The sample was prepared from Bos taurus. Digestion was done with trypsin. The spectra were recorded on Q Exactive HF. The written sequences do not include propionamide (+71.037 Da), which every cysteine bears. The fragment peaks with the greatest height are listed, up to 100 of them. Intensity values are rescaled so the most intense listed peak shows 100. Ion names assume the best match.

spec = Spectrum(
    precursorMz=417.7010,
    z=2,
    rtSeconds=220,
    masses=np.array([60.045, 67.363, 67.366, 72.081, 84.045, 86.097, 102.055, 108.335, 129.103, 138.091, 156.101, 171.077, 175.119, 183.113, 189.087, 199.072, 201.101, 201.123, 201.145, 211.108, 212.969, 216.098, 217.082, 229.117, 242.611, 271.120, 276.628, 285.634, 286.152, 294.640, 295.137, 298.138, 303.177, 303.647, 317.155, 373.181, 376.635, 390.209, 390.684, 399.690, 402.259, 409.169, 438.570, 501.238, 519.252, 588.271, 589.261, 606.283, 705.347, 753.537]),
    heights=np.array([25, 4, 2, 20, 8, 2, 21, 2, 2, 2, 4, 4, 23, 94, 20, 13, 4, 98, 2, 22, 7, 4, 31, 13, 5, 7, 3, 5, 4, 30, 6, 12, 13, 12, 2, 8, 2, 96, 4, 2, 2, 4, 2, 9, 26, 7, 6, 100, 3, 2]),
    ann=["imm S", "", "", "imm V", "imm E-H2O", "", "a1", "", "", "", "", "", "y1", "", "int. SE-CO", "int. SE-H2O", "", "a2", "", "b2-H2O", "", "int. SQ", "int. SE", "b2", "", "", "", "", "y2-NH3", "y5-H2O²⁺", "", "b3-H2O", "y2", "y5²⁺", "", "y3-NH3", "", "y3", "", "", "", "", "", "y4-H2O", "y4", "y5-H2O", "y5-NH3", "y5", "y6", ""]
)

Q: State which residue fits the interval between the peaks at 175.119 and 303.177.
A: The two peaks differ by 128.058; this matches glutamine (Q), residue mass 128.059.

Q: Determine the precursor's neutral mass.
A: Neutral mass: 833.387 Da; formula: (m/z − 1.00728) × 2.

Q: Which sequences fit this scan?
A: EVSESQR - 0.99

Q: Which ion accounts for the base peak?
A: m/z 606.283, ion y5, the last 5 residues (SESQR), charge 1+.

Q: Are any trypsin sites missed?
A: No, none.

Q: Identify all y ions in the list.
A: y1, y2, y3, y4, y5 and y6.

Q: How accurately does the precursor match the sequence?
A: The theoretical value, m/z 417.7012, yields a relative error of -0.6 ppm.